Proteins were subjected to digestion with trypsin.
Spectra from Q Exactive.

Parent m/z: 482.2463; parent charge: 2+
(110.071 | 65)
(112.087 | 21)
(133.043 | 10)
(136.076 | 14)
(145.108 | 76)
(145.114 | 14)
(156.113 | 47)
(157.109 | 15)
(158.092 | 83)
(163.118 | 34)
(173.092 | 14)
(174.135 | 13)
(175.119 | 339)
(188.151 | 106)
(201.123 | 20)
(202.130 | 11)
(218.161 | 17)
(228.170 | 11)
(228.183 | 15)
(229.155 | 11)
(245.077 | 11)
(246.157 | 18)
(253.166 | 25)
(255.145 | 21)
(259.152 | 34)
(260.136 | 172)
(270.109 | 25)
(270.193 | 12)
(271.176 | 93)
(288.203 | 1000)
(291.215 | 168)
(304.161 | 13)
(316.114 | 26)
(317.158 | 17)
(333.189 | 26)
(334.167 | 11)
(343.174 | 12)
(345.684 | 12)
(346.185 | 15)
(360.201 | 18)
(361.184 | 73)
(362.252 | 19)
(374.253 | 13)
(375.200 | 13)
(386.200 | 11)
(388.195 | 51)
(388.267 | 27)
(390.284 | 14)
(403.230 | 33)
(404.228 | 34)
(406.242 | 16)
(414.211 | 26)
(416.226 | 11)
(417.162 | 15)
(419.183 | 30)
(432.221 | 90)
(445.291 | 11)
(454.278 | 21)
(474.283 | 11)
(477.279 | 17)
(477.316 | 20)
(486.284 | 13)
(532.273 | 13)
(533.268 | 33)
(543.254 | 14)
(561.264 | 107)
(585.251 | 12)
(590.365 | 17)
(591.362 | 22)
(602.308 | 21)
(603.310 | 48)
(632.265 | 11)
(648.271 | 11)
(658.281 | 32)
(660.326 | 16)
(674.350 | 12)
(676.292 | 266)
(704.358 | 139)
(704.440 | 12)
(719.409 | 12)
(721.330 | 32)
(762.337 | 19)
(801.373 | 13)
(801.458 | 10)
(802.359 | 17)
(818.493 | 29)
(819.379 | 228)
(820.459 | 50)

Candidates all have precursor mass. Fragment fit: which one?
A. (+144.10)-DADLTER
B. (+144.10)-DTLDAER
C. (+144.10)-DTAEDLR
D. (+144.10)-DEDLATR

C
b and y ions that find a matching peak: 6 for A, 8 for B, 11 for C and 3 for D.

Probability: 99%
What each peak is:
- 175.12: y1
- 288.20: y2
- 403.23: y3
- 532.27: y4
- 603.31: y5
- 704.36: y6
- 260.14: b1
- 361.18: b2
- 432.22: b3
- 561.26: b4
- 676.29: b5
- 157.11: y1-H2O
- 158.09: y1-NH3
- 270.19: y2-H2O
- 271.18: y2-NH3
- 386.20: y3-NH3
- 343.17: b2-H2O
- 414.21: b3-H2O
- 543.25: b4-H2O
- 658.28: b5-H2O
- 333.19: a2
- 404.23: a3
- 533.27: a4
- 173.09: int(TA)
- 245.08: int(ED)
- 316.11: int(AED)
- 417.16: int(TAED)
- 112.09: R-NH3 immonium
- 145.11: tag ion